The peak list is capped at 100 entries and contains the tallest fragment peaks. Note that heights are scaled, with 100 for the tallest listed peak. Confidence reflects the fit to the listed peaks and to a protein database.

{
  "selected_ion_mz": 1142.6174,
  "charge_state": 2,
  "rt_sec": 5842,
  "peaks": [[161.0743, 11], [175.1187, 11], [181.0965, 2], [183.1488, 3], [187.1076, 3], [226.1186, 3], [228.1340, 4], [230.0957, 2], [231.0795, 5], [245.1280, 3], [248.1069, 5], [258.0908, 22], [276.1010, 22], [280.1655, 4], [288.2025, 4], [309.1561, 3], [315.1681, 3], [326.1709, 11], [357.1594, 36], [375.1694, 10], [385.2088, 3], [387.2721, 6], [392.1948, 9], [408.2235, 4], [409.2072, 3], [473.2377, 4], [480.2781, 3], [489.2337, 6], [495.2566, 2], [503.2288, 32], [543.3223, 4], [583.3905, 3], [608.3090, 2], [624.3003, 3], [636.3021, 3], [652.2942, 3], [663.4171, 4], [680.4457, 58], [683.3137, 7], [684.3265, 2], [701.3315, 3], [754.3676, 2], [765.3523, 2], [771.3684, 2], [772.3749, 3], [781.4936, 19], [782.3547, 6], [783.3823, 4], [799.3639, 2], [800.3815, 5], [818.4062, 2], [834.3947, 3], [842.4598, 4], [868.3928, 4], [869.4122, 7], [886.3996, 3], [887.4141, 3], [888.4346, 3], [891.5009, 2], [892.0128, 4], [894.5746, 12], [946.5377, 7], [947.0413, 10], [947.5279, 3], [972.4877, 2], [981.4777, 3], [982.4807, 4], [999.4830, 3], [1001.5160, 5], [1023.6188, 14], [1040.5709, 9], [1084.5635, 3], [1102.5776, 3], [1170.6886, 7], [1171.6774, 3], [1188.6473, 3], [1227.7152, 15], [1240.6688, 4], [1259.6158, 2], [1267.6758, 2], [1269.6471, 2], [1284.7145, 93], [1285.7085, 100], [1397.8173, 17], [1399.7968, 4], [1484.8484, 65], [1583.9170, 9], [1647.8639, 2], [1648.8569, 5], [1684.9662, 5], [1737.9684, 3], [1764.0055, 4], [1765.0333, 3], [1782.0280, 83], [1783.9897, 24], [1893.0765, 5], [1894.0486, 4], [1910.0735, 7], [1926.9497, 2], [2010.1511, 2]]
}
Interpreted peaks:
ion	m/z
y1+	175.1187
y2+	288.2025
y3+	387.2721
y5+	583.3905
y6+	680.4457
y7+	781.4936
y8+	894.5746
y9+	1023.6188
y10+	1170.6886
y11+	1227.7152
y13+	1397.8173
y14+	1484.8484
y15+	1583.9170
y16+	1684.9662
y17+	1782.0280
y18+	1910.0735
b2+	276.1010
b3+	375.1694
b4+	503.2288
b6+	701.3315
y6-NH3+	663.4171
y17-H2O+	1764.0055
y18-H2O++	946.5377
b2-H2O+	258.0908
b3-H2O+	357.1594
b6-H2O+	683.3137
b8-H2O+	869.4122
a1+	161.0743
a2+	248.1069
internal SV	187.1076
internal QP	226.1186
internal VQ	228.1340
internal SVQ	315.1681
internal PTVS	385.2088
y18-H2O++ M+1	947.0413
Peptide: [+57.0215]-MSVQPTVSLGGFEITPPVVLR (leaning, 65%)
Observed mass: 2283.220 Da

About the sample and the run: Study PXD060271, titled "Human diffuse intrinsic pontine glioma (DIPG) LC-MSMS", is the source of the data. Species: Homo sapiens. Proteolysis was carried out with trypsin. Fragmentation by HCD; spectra measured on Q Exactive HF.